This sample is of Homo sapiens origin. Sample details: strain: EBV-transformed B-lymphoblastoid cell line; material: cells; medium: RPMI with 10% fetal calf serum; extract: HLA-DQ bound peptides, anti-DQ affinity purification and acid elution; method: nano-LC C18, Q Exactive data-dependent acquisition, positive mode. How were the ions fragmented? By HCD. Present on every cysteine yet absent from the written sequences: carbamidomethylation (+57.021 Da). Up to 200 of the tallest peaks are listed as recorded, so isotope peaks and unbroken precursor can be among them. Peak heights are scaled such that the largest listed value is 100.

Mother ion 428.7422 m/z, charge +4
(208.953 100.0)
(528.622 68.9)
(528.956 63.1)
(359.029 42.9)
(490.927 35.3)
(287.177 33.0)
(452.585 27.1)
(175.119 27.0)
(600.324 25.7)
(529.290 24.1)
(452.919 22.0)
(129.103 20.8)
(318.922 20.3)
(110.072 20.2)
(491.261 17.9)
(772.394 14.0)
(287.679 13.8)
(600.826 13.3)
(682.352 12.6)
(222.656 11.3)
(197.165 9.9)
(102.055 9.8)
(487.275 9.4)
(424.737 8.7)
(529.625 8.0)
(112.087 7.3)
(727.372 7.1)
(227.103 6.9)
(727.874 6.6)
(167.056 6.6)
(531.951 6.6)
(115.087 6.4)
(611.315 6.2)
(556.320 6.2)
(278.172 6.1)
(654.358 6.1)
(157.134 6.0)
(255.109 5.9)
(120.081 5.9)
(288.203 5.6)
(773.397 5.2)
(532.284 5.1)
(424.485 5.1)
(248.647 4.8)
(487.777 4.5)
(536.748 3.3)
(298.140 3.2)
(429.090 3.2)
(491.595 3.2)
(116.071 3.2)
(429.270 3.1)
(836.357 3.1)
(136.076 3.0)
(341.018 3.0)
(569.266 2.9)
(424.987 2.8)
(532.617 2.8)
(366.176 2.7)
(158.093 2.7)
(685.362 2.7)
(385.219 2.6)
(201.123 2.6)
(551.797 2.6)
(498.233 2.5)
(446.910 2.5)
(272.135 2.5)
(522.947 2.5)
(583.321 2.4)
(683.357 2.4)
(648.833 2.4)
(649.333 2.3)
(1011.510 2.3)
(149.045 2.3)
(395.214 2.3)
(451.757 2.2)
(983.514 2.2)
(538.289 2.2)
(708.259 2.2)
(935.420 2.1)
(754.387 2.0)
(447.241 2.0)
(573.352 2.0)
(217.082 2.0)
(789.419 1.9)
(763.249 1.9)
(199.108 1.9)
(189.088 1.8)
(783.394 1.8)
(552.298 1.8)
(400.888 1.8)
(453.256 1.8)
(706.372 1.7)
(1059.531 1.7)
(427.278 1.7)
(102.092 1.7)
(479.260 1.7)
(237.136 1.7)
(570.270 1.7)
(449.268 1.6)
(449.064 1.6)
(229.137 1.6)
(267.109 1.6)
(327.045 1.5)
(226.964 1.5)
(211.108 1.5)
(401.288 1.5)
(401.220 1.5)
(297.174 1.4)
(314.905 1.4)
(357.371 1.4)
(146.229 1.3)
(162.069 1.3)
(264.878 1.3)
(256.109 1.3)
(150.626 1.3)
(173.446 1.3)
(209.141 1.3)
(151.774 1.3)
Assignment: KIDRPEAISEERLR, probability 0.99
PTMs: none | Monoisotopic mass: 1710.9377 Da | Intensity explained: 58% | Protein's organism: Homo sapiens | Neutral mass: 1710.940 Da | Order not fixed by the main ion series: S9-E10
What each peak is:
175.119 → y1 +R
288.203 → y2 +L
222.656 → y3^2+ +R
573.352 → y4 +E
287.177 → y4^2+
789.419 → y6 +SE
395.214 → y6^2+
451.757 → y7^2+ +I
487.275 → y8^2+ +A
551.797 → y9^2+ +E
600.324 → y10^2+ +P
452.585 → y11^3+ +R
490.927 → y12^3+ +D
528.622 → y13^3+ +I
158.093 → y1-NH3
556.320 → y4-NH3
278.172 → y4-H2O^2+
685.362 → y5-NH3
772.394 → y6-NH3
727.372 → y12-NH3^2+
248.647 → b4-NH3^2+
297.174 → b5-NH3^2+
424.485 → p-NH3^4+
189.088 → internal-SE-CO
199.108 → internal-PE-CO
201.123 → internal-IS
217.082 → internal-SE
227.103 → internal-PE
272.135 → internal-DR
298.140 → internal-PEA
385.219 → internal-IDR
498.233 → internal-DRPE
102.055 → imm. E
112.087 → imm. R-NH3
287.679 → y4^2+ M+1
424.737 → p-NH3^4+ M+1
424.987 → p-NH3^4+ M+2
452.919 → y11^3+ M+1
453.256 → y11^3+ M+2
487.777 → y8^2+ M+1
491.261 → y12^3+ M+1
491.595 → y12^3+ M+2
528.956 → y13^3+ M+1
529.290 → y13^3+ M+2
529.625 → y13^3+ M+3
552.298 → y9^2+ M+1
600.826 → y10^2+ M+1
727.874 → y12-NH3^2+ M+1
773.397 → y6-NH3 M+1